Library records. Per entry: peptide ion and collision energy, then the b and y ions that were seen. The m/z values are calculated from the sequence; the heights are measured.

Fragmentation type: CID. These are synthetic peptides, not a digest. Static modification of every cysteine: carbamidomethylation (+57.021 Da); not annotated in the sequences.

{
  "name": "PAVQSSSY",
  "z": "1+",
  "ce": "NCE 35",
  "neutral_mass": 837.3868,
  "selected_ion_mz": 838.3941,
  "moz": [741.341, 670.304, 657.320, 571.236, 570.288, 483.256, 443.177, 396.224, 356.145, 269.113, 268.166],
  "h": [20, 400, 679, 629, 430, 639, 80, 999, 30, 30, 170],
  "assignment": ["y7", "y6", "b7", "y5", "b6", "b5", "y4", "b4", "y3", "y2", "b3"]
}

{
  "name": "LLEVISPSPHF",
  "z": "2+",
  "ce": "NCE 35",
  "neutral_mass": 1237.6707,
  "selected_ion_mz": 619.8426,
  "moz": [1012.510, 883.467, 839.487, 784.399, 752.455, 671.315, 655.403, 584.283, 568.370, 563.301, 537.303, 506.759, 487.230, 455.286, 400.198, 356.218, 303.145, 227.175],
  "h": [220, 210, 40, 490, 40, 999, 270, 639, 589, 30, 20, 140, 70, 400, 50, 170, 30, 110],
  "assignment": ["y9", "y8", "b8", "y7", "b7", "y6", "b6", "y5", "b5", "y10^2+", "b10^2+", "y9^2+", "y4", "b4", "y3", "b3", "y2", "b2"]
}

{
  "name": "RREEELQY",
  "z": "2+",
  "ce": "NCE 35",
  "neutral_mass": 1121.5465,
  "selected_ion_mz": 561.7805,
  "moz": [966.453, 813.421, 810.352, 700.337, 681.309, 571.295, 471.244, 442.252, 423.224, 407.214, 350.672, 313.210, 310.140, 286.151, 182.081],
  "h": [10, 30, 20, 50, 250, 80, 999, 30, 30, 180, 180, 130, 30, 70, 70],
  "assignment": ["y7", "b6", "y6", "b5", "y5", "b4", "b7^2+", "b3", "y3", "b6^2+", "b5^2+", "b2", "y2", "b4^2+", "y1"]
}

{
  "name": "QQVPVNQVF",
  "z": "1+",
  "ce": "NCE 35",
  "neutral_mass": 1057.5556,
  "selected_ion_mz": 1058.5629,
  "moz": [893.484, 802.446, 794.416, 703.377, 666.357, 552.314, 507.256],
  "h": [280, 160, 90, 999, 40, 20, 50],
  "assignment": ["b8", "y7", "b7", "y6", "b6", "b5", "y4"]
}

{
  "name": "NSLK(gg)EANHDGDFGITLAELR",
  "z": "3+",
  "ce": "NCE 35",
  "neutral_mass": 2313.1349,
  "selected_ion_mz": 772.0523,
  "moz": [1306.664, 1295.561, 1191.637, 1134.615, 1123.513, 1100.553, 1070.519, 1057.037, 1019.588, 1013.977, 1008.486, 1000.495, 949.456, 913.937, 879.426, 872.520, 871.427, 857.395, 815.499, 806.871, 779.386, 757.384, 750.329, 722.365, 702.414, 686.347, 653.836, 648.284, 601.367, 596.322, 590.771, 567.811, 562.260, 557.304, 510.298, 504.746, 488.283, 417.246, 408.253, 315.166, 288.203],
  "h": [20, 30, 60, 20, 10, 30, 50, 80, 190, 60, 20, 200, 170, 120, 120, 450, 40, 260, 330, 470, 30, 70, 340, 320, 999, 70, 20, 310, 350, 20, 30, 10, 60, 60, 30, 20, 310, 90, 10, 60, 130],
  "assignment": ["y12", "b11", "y11", "y10", "b9", "y19^2+", "b19^2+", "y18^2+", "y9", "b18^2+", "b8", "y17^2+", "b17^2+", "b16^2+", "y16^2+", "y8", "b7", "b15^2+", "y7", "b14^2+", "y14^2+", "b6", "b13^2+", "y13^2+", "y6", "b5", "y12^2+", "b11^2+", "y5", "y11^2+", "b10^2+", "y10^2+", "b9^2+", "b4", "y9^2+", "b8^2+", "y4", "y3", "y7^2+", "b3", "y2"]
}

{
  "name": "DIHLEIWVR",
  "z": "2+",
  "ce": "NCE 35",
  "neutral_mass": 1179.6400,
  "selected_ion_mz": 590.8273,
  "moz": [1006.536, 952.536, 907.467, 815.477, 721.388, 702.393, 608.304, 573.351, 533.314, 503.771, 479.261, 476.772, 460.267, 454.237, 366.177, 274.187, 175.119],
  "h": [40, 70, 40, 430, 60, 310, 80, 350, 340, 20, 100, 999, 150, 10, 210, 30, 20],
  "assignment": ["b8", "y7", "b7", "y6", "b6", "y5", "b5", "y4", "y8^2+", "b8^2+", "b4", "y7^2+", "y3", "b7^2+", "b3", "y2", "y1"]
}

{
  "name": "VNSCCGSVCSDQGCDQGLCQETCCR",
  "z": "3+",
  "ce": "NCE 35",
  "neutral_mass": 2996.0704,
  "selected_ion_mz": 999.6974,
  "moz": [1984.725, 1871.641, 1814.620, 1686.561, 1643.603, 1571.534, 1426.551, 1411.504, 1392.487, 1354.482, 1348.971, 1311.524, 1268.955, 1226.423, 1188.940, 1183.465, 1160.429, 1126.444, 1116.913, 1111.396, 1067.379, 1024.365, 1013.360, 987.364, 943.848, 886.334, 864.334, 853.329, 822.305, 793.794, 765.265, 725.271, 713.779, 678.233, 656.266, 621.212, 596.228, 592.236, 563.726, 507.184, 495.180, 461.181, 363.139, 335.150, 301.151],
  "h": [30, 30, 50, 30, 20, 60, 20, 130, 30, 190, 160, 50, 240, 90, 190, 300, 100, 140, 210, 80, 999, 110, 420, 769, 320, 190, 250, 200, 450, 90, 130, 210, 130, 60, 30, 50, 310, 100, 30, 90, 120, 30, 10, 30, 20],
  "assignment": ["b18", "b17", "b16", "b15", "y13", "b14", "y11", "b13", "y23^2+", "b12", "y22^2+", "y10", "y21^2+", "b11", "y20^2+", "y9", "y19^2+", "y8", "y18^2+", "b10", "y17^2+", "b9", "y7", "y16^2+", "y15^2+", "y14^2+", "b8", "y6", "y13^2+", "y12^2+", "b7", "y5", "y11^2+", "b6", "y10^2+", "b5", "y4", "y9^2+", "y8^2+", "y7^2+", "y3", "b4", "y5^2+", "y2", "b3"]
}

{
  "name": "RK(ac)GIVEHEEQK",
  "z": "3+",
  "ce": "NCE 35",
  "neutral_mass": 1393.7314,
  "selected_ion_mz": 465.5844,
  "moz": [898.427, 862.489, 799.358, 725.430, 670.315, 624.820, 596.388, 560.791, 534.770, 533.257, 497.319, 496.270, 449.717, 431.748, 404.214, 400.183, 384.235, 335.661, 327.214, 275.171, 267.132, 249.163, 147.113],
  "h": [10, 30, 70, 200, 140, 400, 170, 999, 30, 130, 300, 240, 30, 240, 20, 30, 40, 190, 20, 90, 20, 20, 20],
  "assignment": ["y7", "b7", "y6", "b6", "y5", "b10^2+", "b5", "b9^2+", "y9^2+", "y4", "b4", "b8^2+", "y7^2+", "b7^2+", "y3", "y6^2+", "b3", "y5^2+", "b2", "y2", "y4^2+", "b4^2+", "y1"]
}

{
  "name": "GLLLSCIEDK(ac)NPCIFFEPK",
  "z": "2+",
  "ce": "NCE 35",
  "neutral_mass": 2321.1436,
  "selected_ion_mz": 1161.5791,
  "moz": [1949.950, 1925.877, 1838.845, 1802.882, 1678.815, 1655.813, 1565.730, 1542.729, 1436.688, 1382.698, 1321.661, 1285.646, 1171.603, 1151.555, 1133.068, 1076.526, 1040.000, 1037.512, 1019.984, 1001.497, 963.442, 940.460, 886.470, 780.429, 757.428, 667.345, 644.344, 520.277, 484.313, 373.208],
  "h": [70, 50, 40, 50, 60, 250, 240, 30, 190, 10, 160, 340, 60, 420, 20, 30, 70, 999, 40, 80, 40, 40, 50, 50, 60, 420, 20, 70, 20, 30],
  "assignment": ["b16", "y15", "y14", "b15", "y13", "b14", "y12", "b13", "y11", "b12", "y10", "b11", "b10", "y9", "y18^2+", "y17^2+", "b17^2+", "y8", "y16^2+", "b9", "y15^2+", "y7", "b8", "y6", "b7", "y5", "b6", "y4", "b5", "y3"]
}